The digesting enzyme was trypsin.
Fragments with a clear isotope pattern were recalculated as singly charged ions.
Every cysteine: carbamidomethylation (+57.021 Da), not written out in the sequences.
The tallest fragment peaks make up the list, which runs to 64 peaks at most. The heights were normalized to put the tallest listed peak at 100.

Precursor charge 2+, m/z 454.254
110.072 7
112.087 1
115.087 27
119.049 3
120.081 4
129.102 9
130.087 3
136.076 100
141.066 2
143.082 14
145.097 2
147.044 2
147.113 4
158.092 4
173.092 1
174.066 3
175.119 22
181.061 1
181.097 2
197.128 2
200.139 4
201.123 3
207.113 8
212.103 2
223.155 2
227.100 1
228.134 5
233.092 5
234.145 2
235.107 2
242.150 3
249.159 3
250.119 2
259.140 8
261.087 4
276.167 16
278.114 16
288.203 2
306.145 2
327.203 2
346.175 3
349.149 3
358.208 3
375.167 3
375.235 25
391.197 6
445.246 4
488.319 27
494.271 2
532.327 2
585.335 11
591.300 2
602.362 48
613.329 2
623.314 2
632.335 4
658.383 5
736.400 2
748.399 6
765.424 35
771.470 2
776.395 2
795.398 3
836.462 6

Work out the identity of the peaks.
y1 at 175.12 | y2 at 276.17 | y3 at 375.24 | y4 at 488.32 | y5 at 602.36 | y6 at 765.42 | y7 at 836.46 | b2 at 143.08 | b3 at 306.15 | b6 at 632.34 | y1-NH3 at 158.09 | y2-NH3 at 259.14 | y3-NH3 at 358.21 | y5-NH3 at 585.34 | y6-NH3 at 748.40 | a2 at 115.09 | parent-H2O²⁺ at 445.25 | NL-CO internal at 200.14 | VT internal at 201.12 | AY-CO internal at 207.11 | NL internal at 228.13 | AY internal at 235.11 | YN-CO internal at 250.12 | YN internal at 278.11 | NLV internal at 327.20 | AYN internal at 349.15 | YNL internal at 391.20 | immonium R-NH3 at 112.09 | immonium Y at 136.08

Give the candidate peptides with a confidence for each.
AAYNLVTR [very strong]

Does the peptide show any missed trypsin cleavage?
Missed sites: 0.

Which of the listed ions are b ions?
b2, b3 and b6.

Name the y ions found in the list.
y1, y2, y3, y4, y5, y6 and y7.